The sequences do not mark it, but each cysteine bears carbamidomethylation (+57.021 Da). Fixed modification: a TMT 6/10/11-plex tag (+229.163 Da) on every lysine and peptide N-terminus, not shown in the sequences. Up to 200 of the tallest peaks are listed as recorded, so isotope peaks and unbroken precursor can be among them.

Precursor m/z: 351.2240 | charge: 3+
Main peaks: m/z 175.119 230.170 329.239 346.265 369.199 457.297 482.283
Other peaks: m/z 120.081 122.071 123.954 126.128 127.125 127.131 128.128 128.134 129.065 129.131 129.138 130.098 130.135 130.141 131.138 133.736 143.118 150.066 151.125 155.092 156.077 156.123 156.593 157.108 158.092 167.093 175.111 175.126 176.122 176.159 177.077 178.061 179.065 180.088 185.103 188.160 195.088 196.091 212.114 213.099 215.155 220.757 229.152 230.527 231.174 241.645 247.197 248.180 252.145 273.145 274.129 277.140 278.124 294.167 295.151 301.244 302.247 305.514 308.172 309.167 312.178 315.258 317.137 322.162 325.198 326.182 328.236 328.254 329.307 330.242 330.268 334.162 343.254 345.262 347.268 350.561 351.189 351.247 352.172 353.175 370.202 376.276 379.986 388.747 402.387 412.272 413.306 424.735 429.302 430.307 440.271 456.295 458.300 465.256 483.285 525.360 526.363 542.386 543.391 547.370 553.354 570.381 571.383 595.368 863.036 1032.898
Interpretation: VQLLGHR
Chance of being right: 70%
Could also be: INLIGHR - 25%
Precursor neutral mass: 1050.650 Da
Explained peaks under the best match: 126.128 tag reporter; 127.125 tag reporter; 127.131 tag reporter; 128.128 tag reporter; 128.134 tag reporter; 129.131 tag reporter; 129.138 tag reporter; 130.135 tag reporter; 130.141 tag reporter; 131.138 tag reporter; 156.593 y2^2; 157.108 y1-H2O; 158.092 y1-NH3; 167.093 internal GH-CO; 175.119 y1; 176.122 y1+i; 185.103 y3^2; 195.088 internal GH; 196.091 internal GH+i; 230.170 whole tag; 231.174 whole tag+i; 241.645 y4^2; 294.167 y2-H2O; 295.151 y2-NH3; 301.244 a1; 302.247 a1+i; 308.172 internal LGH; 312.178 y2; 329.239 b1; 330.242 b1+i; 351.189 y3-H2O; 369.199 y3; 370.202 y3+i; 429.302 a2; 430.307 a2+i; 440.271 b2-NH3; 457.297 b2; 458.300 b2+i; 465.256 y4-NH3; 482.283 y4; 483.285 y4+i; 542.386 a3; 543.391 a3+i; 553.354 b3-NH3; 570.381 b3; 571.383 b3+i; 595.368 y5

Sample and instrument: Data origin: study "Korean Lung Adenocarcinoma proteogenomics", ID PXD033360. Sample from Homo sapiens. Conditions of this sample: material: lung tissue; clinical group: never-smoker lung adenocarcinoma without EGFR or ALK alteration; extract: tryptic peptides, high-pH reversed-phase fraction, global proteome; fraction: 19. Digestion of the proteins employed trypsin. Note that the data were acquired on Q Exactive with HCD fragmentation.